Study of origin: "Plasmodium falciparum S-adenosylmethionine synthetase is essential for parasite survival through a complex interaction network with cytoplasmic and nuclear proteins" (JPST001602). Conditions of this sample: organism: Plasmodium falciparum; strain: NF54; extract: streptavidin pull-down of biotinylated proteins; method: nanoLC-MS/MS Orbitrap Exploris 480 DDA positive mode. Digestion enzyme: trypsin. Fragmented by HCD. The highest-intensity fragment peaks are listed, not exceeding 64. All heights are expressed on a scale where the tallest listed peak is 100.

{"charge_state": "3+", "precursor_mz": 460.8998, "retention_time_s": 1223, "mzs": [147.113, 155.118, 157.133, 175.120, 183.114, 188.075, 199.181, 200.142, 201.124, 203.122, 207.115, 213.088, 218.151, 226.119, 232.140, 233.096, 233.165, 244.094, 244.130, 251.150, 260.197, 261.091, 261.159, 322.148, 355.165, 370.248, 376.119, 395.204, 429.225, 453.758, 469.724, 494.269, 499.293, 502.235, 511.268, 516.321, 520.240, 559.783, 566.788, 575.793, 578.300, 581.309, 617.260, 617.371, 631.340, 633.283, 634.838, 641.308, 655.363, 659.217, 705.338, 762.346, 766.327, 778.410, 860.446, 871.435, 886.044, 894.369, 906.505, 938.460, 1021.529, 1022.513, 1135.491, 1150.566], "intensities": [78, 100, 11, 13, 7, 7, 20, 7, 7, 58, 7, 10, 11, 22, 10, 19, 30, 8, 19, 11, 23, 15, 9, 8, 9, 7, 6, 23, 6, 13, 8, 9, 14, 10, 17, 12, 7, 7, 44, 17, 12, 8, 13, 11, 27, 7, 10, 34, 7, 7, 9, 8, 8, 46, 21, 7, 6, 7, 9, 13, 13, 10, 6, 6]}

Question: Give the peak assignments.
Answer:
147.113	y1
203.122	a2
233.096	int. ME-CO
244.094	int. DQ
244.130	int. DK
260.197	y2
261.091	int. ME
370.248	y3-H2O
376.119	int. MED
453.758	y7^2+
499.293	y4-NH3
511.268	y8^2+
516.321	y4
520.240	int. EDKF
566.788	y9-H2O^2+
575.793	y9^2+
631.340	y5
641.308	y10^2+
778.410	y6
906.505	y7
1021.529	y8
1150.566	y9

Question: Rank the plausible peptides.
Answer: VMEDKFDQQIK
Conf.: 99%

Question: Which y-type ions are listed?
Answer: y1, y2, y4, y5, y6, y7, y8, y9 and y10.

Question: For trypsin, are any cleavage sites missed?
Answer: Cleavage was missed after K5, for a total of 1.

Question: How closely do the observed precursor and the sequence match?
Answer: The calculated m/z comes out at 460.8991, for an error of +1.5 ppm.